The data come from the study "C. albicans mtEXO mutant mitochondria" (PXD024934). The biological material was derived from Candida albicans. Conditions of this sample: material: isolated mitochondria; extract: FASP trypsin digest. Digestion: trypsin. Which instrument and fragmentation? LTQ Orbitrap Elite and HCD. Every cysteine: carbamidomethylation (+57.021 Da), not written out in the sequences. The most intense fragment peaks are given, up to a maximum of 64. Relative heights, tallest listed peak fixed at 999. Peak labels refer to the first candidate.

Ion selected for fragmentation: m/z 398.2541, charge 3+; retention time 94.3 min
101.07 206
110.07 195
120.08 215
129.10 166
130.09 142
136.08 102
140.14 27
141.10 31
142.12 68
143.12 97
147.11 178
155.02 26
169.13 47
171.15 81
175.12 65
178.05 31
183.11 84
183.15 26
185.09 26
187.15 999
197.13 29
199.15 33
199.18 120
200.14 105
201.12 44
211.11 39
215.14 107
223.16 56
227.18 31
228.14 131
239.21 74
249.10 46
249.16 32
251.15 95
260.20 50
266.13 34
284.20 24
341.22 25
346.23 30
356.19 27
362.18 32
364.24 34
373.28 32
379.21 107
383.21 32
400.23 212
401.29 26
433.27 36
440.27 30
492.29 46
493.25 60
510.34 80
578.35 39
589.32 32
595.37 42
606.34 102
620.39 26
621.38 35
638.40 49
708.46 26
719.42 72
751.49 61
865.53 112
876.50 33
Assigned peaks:
147.11	y1
260.20	y2
373.28	y3
187.15	y3++
510.34	y4
638.40	y5
751.49	y6
865.53	y7
433.27	y7++
215.14	b2
129.10	y1-H2O
130.09	y1-NH3
621.38	y5-NH3
197.13	b2-H2O
341.22	int LIN
356.19	int NLQ
364.24	int HLI
379.21	int LQH
101.07	Imm-Q
110.07	Imm-H
Proposed peptides:
  TLINLQHLIK (99%)
Modified residues: none | Precursor mass error: +5.5 ppm | Cleavages seen: 8 of 9 | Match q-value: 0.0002